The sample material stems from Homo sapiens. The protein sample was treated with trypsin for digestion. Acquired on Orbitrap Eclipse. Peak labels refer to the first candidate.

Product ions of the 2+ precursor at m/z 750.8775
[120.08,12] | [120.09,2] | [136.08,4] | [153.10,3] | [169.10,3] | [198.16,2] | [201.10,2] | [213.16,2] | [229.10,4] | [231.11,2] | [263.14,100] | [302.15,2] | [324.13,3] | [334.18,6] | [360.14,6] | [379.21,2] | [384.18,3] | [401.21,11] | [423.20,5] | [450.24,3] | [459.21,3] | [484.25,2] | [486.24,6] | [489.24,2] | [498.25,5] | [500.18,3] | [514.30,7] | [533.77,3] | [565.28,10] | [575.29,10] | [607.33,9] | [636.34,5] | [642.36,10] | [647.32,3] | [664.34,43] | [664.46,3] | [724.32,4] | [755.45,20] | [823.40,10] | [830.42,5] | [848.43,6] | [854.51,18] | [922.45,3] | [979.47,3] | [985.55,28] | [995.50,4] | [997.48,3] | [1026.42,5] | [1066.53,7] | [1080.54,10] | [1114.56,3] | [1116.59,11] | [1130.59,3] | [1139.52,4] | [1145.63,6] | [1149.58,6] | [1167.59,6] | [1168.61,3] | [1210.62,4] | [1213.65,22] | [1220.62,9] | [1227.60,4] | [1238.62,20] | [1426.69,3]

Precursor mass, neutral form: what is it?
Neutral mass = 2 × (m/z − 1.00728) = 1499.740 Da.

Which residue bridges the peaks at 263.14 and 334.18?
The step is 71.04; alanine (A) has residue mass 71.04 and matches it.

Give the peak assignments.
{"y(2)": 263.14, "y(3)": 334.18, "b(3)": 379.21, "b(4)": 450.24, "b(5)": 565.28, "b(6)": 664.34, "b(8)": 848.43, "b(9)": 995.50, "b(9) 2+": 498.25, "b(10)": 1066.53, "b(10) 2+": 533.77, "b(11)": 1167.59, "b(12)": 1238.62, "b(6)-NH3": 647.32, "b(8)-H2O": 830.42, "b(9)-H2O 2+": 489.24, "b(11)-H2O": 1149.58, "b(11)-H2O 2+": 575.29, "b(12)-H2O": 1220.62, "a(6)": 636.34, "int. HAD": 324.13, "int. HADV": 423.20, "Imm-F": 120.08}

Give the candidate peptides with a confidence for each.
IQHADVPSFATAPF
Conf.: 99%

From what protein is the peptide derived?
Tubulin--tyrosine ligase-like protein 12 (TTLL12, Q14166), residues 201 to 214.

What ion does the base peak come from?
m/z 263.14 corresponds to y(2), i.e. the last 2 residues (PF), charge 1+.

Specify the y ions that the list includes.
y2 and y3.

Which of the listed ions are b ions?
b3, b4, b5, b6, b8, b9, b10, b11 and b12.